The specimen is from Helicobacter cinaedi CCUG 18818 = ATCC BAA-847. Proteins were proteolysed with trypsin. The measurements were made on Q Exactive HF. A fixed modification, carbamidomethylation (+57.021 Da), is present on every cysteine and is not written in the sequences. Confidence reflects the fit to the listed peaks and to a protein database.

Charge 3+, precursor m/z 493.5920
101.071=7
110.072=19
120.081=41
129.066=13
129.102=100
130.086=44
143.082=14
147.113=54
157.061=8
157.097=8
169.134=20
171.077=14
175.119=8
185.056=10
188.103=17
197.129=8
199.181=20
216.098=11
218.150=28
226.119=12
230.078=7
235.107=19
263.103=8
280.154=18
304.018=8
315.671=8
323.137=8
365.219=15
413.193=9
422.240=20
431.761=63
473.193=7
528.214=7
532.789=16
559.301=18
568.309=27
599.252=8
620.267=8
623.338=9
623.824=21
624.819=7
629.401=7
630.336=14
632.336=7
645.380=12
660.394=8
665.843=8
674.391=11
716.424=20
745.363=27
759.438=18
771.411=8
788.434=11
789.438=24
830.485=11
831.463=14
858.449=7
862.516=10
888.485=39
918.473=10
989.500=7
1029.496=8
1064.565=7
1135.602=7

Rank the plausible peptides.
NTQASDLREVFAK
Match confidence: 99%

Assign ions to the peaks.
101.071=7 Imm-Q
110.072=19 ?
120.081=41 Imm-F
129.066=13 ?
129.102=100 y(1)-H2O
130.086=44 y(1)-NH3
143.082=14 ?
147.113=54 y(1)
157.061=8 ?
157.097=8 ?
169.134=20 ?
171.077=14 ?
175.119=8 ?
185.056=10 ?
188.103=17 a(2)
197.129=8 ?
199.181=20 ?
216.098=11 b(2)
218.150=28 y(2)
226.119=12 ?
230.078=7 ?
235.107=19 ?
263.103=8 ?
280.154=18 ?
304.018=8 ?
315.671=8 ?
323.137=8 ?
365.219=15 y(3)
413.193=9 ?
422.240=20 ?
431.761=63 y(7) 2+
473.193=7 ?
528.214=7 ?
532.789=16 y(9) 2+
559.301=18 y(10)-H2O 2+
568.309=27 y(10) 2+
599.252=8 ?
620.267=8 ?
623.338=9 y(11)-H2O 2+
623.824=21 y(11)-NH3 2+
624.819=7 ?
629.401=7 ?
630.336=14 ?
632.336=7 y(11) 2+
645.380=12 ?
660.394=8 ?
665.843=8 ?
674.391=11 ?
716.424=20 ?
745.363=27 ?
759.438=18 ?
771.411=8 ?
788.434=11 ?
789.438=24 ?
830.485=11 ?
831.463=14 ?
858.449=7 ?
862.516=10 y(7)
888.485=39 ?
918.473=10 ?
989.500=7 ?
1029.496=8 ?
1064.565=7 y(9)
1135.602=7 y(10)

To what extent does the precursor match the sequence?
Taking 493.5914 as the calculated m/z, the error equals +1.1 ppm.

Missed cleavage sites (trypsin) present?
After R8; 1 in total.

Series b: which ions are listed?
b2.

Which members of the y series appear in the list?
y1, y2, y3, y7, y9, y10 and y11.